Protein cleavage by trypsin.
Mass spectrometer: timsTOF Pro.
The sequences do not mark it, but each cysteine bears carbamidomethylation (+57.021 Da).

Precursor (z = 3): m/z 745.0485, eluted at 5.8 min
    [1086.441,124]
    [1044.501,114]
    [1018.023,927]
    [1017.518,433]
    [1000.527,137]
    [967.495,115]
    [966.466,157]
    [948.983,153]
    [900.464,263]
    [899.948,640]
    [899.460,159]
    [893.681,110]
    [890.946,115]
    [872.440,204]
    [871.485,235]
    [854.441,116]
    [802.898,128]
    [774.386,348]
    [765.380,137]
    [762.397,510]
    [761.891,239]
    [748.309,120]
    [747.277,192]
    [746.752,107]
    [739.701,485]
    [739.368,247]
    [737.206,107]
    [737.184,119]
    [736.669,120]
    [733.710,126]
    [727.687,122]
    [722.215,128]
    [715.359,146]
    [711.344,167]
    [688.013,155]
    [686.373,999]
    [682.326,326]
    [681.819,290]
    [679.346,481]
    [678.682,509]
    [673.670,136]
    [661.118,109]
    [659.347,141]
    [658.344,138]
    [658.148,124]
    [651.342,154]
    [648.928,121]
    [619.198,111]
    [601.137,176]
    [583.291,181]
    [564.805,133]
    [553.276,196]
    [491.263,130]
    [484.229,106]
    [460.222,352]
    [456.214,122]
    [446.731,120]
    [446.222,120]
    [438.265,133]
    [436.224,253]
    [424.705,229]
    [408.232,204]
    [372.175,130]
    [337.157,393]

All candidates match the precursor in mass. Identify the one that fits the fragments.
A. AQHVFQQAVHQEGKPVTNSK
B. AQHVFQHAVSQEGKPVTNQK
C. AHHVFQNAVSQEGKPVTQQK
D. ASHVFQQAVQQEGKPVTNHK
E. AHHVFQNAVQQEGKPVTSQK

Selected: B, AQHVFQHAVSQEGKPVTNQK. Matched fragment ions of the b and y series: 9 for A, 18 for B, 0 for C, 0 for D and 0 for E.

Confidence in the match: 99%
Fragment ions: y6 at 686.373 | y18²⁺ M+1 at 1018.023 | y18³⁺ at 678.682 | p-NH3³⁺ M+1 at 739.701 | y18²⁺ at 1017.518 | b3 at 337.157 | b8²⁺ at 460.222 | b14²⁺ at 774.386 | b12²⁺ M+1 at 682.326 | b12²⁺ at 681.819 | b4 at 436.224 | p-NH3³⁺ at 739.368 | y14²⁺ at 761.891 | y8 at 871.485 | b7²⁺ at 424.705 | a4 at 408.232 | b16²⁺ at 872.440 | b10²⁺ at 553.276 | b5 at 583.291 | b6 at 711.344 | y16²⁺ at 899.460 | y17²⁺ at 948.983 | b14-H2O²⁺ at 765.380 | y9 at 1000.527 | y10²⁺ at 564.805 | y3-NH3 at 372.175 | y16-NH3²⁺ at 890.946